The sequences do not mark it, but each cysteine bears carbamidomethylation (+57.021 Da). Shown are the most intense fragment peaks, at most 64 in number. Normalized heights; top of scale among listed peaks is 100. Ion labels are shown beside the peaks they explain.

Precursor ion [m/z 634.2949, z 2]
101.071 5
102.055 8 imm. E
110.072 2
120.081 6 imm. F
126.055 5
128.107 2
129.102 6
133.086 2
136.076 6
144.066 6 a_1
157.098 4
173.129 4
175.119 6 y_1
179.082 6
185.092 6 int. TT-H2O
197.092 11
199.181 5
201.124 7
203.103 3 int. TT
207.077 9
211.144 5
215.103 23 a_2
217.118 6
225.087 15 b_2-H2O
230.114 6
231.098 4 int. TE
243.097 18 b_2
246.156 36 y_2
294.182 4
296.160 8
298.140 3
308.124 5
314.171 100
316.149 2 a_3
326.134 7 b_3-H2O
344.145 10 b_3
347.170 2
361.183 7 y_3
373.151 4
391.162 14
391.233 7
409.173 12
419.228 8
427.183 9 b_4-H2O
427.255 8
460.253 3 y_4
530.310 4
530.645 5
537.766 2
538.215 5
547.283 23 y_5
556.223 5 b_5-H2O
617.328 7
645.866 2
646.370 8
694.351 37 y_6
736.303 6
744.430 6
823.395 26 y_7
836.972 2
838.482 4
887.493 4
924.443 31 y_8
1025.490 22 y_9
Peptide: (ac)-EATTEFSVDAR 0.99
PTMs: acetylation on the N-terminus
Formula: C53H82N14O22
Calculated monoisotopic mass: 1266.5728 Da
Precursor error: +1.9 ppm
Explained intensity: 49%
Backbone bonds with an ion: 9 of 10
Taxon: Homo sapiens
Observed mass: 1266.575 Da
Order not fixed by the main ion series: E1-A2

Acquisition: Material from Homo sapiens was analysed. Sample details: strain: A549; material: cells; treatment: TNF-alpha; extract: FLAG-TNF receptor complex pull-down, in-gel digestion; method: SILAC labelling; fraction: 1. Digested with trypsin. The technique used to fragment the peptides was HCD.